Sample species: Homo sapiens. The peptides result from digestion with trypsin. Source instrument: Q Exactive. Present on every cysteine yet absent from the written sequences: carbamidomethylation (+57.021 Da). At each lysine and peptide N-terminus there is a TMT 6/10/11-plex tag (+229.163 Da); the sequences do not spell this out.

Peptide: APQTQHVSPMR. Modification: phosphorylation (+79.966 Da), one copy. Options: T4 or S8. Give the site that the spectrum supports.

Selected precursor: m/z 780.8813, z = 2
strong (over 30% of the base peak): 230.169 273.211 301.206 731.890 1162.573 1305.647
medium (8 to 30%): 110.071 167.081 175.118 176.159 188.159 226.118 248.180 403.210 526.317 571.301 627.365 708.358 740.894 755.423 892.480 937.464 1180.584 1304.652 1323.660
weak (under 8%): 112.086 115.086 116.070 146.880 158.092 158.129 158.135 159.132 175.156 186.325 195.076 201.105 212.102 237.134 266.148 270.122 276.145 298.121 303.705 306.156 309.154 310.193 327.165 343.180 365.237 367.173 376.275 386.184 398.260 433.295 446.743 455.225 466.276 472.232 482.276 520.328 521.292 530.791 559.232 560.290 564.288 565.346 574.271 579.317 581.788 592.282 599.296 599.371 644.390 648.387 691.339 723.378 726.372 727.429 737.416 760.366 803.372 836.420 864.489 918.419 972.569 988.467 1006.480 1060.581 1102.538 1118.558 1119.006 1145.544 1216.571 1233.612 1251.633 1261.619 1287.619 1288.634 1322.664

The position is S8, as in APQTQHVS[Phospho]PMR. When tested against b4 at 627.365, b5 at 755.423 and b6 at 892.480, the placement at S8 holds and the placement at T4 does not.

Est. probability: 99%
Peak assignments: 230.169 (tag ion); 301.206 (b1); 1162.573 (y10-H3PO4); 273.211 (a1); 731.890 (parent-H3PO4²⁺); 175.118 (y1); 403.210 (y3); 755.423 (b5); 110.071 (imm H); 571.301 (y5-H3PO4); 892.480 (b6); 627.365 (b4); 708.358 (y6-H3PO4); 526.317 (b3); 937.464 (y8-H3PO4); 226.118 (int(PQ)); 112.086 (imm R-NH3); 592.282 (int(PQTQH)); 472.232 (y4-H3PO4); 386.184 (y3-NH3); 446.743 (b6²⁺); 864.489 (a6); 581.788 (y10-H3PO4²⁺); 455.225 (int(PQTQ)); 836.420 (y7-H3PO4); 158.092 (y1-NH3); 599.371 (a4); 579.317 (b9-H3PO4²⁺); 727.429 (a5); 327.165 (int(PQT)); 737.416 (b5-H2O); 530.791 (b8-H3PO4²⁺); 398.260 (b2); 306.156 (y2); 309.154 (int(PQT-H2O)); 237.134 (int(HV)); 367.173 (int(TQH))